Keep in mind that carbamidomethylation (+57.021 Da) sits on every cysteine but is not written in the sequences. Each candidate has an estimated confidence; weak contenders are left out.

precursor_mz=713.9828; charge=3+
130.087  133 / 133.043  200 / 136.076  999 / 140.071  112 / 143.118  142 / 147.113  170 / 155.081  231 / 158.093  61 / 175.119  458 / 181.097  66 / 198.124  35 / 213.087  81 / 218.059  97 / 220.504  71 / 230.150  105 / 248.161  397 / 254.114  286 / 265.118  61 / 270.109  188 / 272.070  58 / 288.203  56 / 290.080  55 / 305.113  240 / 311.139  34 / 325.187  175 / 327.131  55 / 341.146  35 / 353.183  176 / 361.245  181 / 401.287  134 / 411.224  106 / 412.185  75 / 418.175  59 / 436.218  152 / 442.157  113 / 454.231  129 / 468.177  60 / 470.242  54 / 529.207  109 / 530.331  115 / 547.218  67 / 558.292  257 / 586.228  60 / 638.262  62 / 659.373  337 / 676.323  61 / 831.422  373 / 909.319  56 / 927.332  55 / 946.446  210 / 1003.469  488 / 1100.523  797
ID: ECKEYCGIPGDGDEELLR
Confidence: firm
Mods: only the fixed ones; Intensity explained: 62%; Bonds covered: 13 of 17; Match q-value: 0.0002; Observed mass: 2138.927 Da; Order taken from the database: E1-C2, Y5-G7, G12-D13
Peak labels: {"133.043": "imm(C(cam))", "136.076": "imm(Y)", "155.081": "int PG", "158.093": "y1-NH3", "175.119": "y1", "218.059": "int CG", "270.109": "int PGD", "272.070": "b2-H2O", "288.203": "y2", "290.080": "b2", "325.187": "int GIPG", "327.131": "int PGDG", "401.287": "y3", "418.175": "b3", "442.157": "int PGDGD", "529.207": "b4-H2O", "530.331": "y4", "547.218": "b4", "659.373": "y5", "831.422": "y7", "909.319": "b7-H2O", "927.332": "b7", "946.446": "y8", "1003.469": "y9", "1100.523": "y10"}

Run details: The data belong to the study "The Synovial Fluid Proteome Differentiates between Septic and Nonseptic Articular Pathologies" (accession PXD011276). Species of origin: Equus caballus. Experimental condition: material: synovial fluid; health: osteochondrosis; extract: ProteoMiner low-abundance protein enrichment, on-bead tryptic digest. The protease used was trypsin. The experiment used Q Exactive as its mass spectrometer.